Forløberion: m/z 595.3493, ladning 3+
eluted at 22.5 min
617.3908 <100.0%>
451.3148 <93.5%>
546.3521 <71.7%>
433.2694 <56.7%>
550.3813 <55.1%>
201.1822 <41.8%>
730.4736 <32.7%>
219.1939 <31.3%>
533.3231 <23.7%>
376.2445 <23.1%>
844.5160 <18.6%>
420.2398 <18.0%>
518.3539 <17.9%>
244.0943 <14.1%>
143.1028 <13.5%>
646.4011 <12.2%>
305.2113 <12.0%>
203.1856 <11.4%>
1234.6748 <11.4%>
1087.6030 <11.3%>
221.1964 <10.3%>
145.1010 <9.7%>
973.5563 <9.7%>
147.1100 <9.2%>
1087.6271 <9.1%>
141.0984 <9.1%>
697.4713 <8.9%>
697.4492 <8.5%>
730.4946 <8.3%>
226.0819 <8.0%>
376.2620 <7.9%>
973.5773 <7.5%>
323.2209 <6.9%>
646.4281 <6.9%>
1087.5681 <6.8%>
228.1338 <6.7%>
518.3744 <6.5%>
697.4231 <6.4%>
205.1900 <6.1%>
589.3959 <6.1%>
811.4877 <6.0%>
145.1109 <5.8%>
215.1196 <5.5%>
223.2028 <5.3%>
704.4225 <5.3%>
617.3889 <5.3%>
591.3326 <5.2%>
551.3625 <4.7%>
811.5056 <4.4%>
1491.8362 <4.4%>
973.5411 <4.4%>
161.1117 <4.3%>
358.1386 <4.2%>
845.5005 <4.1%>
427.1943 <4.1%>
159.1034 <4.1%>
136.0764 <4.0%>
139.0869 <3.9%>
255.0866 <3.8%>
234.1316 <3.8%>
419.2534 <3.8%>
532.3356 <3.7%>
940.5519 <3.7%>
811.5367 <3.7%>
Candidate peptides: {"[iTRAQ8plex]-AGIALNENFVK[iTRAQ8plex]": 0.99}
Monoisotopic mass: 1783.0453 Da
Matched intensity: 58%
Backbone bonds with an ion: 10 of 10
Organism: Arachis hypogaea
Stretches of unproven order: none
Fragment ions:
* 617.3908 = b4
* 451.3148 = y1
* 546.3521 = b3
* 433.2694 = b2
* 550.3813 = y2
* 730.4736 = b5
* 376.2445 = b1
* 844.5160 = b6
* 518.3539 = a3
* 305.2113 = intact tag
* 1234.6748 = b9
* 1087.6030 = b8
* 973.5563 = b7
* 697.4492 = y3
* 228.1338 = LN internal
* 589.3959 = a4
* 811.5056 = y4
* 940.5519 = y5

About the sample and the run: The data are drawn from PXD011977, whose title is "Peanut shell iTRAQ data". Sample source (organism): Arachis hypogaea. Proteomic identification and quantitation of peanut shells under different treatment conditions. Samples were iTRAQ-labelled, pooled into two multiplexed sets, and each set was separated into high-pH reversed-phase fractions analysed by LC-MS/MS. Sample details: run type: fraction series; material: shell; extract: high-pH reversed-phase peptide fraction; itraq channels: mixed treatment conditions. The sample was digested using trypsin. Measurements were performed with TripleTOF 5600 as the instrument.